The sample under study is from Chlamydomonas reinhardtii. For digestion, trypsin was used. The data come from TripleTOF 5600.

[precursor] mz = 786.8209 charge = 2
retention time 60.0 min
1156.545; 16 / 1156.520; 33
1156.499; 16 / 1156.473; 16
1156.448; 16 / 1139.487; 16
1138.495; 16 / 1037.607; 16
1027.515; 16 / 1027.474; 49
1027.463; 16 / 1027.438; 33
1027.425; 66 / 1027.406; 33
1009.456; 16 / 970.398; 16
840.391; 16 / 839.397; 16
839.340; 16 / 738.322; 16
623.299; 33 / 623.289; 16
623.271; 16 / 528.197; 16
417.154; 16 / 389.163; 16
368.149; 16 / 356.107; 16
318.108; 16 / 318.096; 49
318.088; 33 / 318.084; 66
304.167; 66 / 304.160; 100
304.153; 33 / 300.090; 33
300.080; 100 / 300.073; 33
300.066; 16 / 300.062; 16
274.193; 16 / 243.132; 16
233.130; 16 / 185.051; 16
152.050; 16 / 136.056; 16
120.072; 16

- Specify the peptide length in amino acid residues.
  Residue count: 14.

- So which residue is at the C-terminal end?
  Residue: arginine (R).

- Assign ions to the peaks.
  304.160 [y2]; 623.271 [y5]; 839.340 [y7]; 970.398 [y8]; 1027.406 [y9]; 1156.448 [y10]; 318.096 [b3]; 417.154 [b4]; 185.051 [b2-H2O]; 300.080 [b3-H2O]; 528.197 [b5-H2O]; 389.163 [a4]; 318.108 [int EGM]

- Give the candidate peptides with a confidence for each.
  1. DSDVEGMTDGFDER	0.99

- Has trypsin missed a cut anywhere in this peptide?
  No missed sites.

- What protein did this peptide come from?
  Nucleotide-diphospho-sugar transferase domain-containing protein (CHLRE_06g288500v5, A8J2E5), residues 201 to 214.

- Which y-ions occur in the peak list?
  y2, y5, y7, y8, y9 and y10.